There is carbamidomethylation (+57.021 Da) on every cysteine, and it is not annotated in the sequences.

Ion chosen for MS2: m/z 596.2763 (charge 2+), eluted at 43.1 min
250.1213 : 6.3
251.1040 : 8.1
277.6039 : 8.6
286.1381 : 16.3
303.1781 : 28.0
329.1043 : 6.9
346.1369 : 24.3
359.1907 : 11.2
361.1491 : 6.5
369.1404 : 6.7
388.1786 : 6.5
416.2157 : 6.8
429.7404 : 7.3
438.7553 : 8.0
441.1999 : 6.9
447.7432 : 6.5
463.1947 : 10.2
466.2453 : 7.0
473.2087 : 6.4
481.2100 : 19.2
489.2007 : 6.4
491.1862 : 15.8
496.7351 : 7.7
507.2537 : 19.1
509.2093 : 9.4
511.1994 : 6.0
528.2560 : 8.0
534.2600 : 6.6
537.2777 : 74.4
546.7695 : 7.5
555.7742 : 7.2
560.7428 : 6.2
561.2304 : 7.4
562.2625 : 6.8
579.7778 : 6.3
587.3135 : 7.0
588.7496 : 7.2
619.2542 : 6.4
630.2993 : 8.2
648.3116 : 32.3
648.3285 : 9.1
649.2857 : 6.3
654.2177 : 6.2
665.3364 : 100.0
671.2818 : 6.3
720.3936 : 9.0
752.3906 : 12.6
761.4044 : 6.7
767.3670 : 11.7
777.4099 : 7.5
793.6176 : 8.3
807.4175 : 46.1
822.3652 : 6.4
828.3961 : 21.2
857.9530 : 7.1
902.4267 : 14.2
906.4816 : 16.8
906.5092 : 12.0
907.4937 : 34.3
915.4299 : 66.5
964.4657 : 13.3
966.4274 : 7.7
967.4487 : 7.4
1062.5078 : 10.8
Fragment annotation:
* 665.3364 = y_5
* 537.2777 = y_4
* 915.4299 = y_7
* 648.3116 = y_5-NH3
* 303.1781 = y_2
* 346.1369 = b_3-H2O
* 828.3961 = y_6
* 1062.5078 = y_8
* 509.2093 = b_4-H2O
* 251.1040 = internal SY
Peptide candidates: {"EFSYQSFQR": 0.99}
PTMs: none; Elemental formula: C54H74N14O17; Theoretical neutral mass: 1190.5356 Da; Error: +2.0 ppm; Bond coverage: 6 of 8; Neutral mass: 1190.538 Da

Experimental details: The sample originates from Flavobacterium johnsoniae. Conditions of this sample: medium: CYE medium. Proteins were cut into peptides with trypsin. Mass spectrometer used: timsTOF Pro.